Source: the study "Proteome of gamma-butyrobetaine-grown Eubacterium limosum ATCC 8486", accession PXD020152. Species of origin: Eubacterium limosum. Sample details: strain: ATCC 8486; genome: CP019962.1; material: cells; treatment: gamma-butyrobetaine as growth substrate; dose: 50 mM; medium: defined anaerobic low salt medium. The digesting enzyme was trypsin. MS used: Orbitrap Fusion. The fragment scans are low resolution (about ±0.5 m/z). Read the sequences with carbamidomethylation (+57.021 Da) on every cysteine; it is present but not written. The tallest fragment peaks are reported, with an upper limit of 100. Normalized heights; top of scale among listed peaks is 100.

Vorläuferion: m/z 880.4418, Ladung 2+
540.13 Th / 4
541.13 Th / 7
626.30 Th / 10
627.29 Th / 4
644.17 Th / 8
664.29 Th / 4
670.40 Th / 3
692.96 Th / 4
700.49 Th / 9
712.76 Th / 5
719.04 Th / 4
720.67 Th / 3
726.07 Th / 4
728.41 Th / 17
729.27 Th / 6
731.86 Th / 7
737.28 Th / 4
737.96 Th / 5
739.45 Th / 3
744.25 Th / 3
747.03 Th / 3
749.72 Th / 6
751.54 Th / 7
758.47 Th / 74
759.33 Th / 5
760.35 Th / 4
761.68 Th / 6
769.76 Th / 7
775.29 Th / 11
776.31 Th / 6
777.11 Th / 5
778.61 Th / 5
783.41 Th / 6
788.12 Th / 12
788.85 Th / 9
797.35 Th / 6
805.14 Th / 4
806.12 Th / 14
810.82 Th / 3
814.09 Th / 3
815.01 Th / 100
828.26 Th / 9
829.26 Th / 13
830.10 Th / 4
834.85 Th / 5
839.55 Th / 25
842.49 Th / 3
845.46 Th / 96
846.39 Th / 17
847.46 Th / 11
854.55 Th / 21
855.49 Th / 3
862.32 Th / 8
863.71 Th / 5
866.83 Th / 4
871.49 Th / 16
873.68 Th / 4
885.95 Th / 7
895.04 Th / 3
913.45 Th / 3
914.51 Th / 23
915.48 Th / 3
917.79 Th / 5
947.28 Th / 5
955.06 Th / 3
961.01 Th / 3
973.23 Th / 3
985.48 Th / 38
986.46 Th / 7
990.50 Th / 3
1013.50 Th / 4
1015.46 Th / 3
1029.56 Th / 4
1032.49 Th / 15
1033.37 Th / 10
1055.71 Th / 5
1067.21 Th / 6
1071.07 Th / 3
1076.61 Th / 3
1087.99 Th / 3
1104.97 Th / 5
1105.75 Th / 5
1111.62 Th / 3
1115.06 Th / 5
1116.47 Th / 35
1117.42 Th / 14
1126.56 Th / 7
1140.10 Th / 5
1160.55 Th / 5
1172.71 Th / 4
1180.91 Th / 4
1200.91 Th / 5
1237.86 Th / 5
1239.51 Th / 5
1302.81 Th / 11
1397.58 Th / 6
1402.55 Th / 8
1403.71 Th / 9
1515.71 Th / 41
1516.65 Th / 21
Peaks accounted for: 728.41 [y6], 914.51 [y8], 985.48 [y9], 1116.47 [y10], 1302.81 [y11], 1403.71 [y12], 644.17 [b5], 775.29 [b6], 846.39 [b7], 1032.49 [b9], 1160.55 [b10], 1402.55 [b12], 1515.71 [b13], 839.55 [y7-18], 626.30 [b5-18], 1015.46 [b9-17], 871.49 [precursor-18^2+], 729.27 [y6 iso1], 776.31 [b6 iso1], 847.46 [b7 iso1], 915.48 [y8 iso1], 986.46 [y9 iso1], 1033.37 [b9 iso1], 1117.42 [y10 iso1], 1516.65 [b13 iso1]
Sequence: NIETWMAGEQQNIIL
Conf.: 99%
Other candidates: -
Molecular formula: C77H122N20O25S
Precursor error: +4.5 ppm
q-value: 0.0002
Measured neutral mass: 1758.869 Da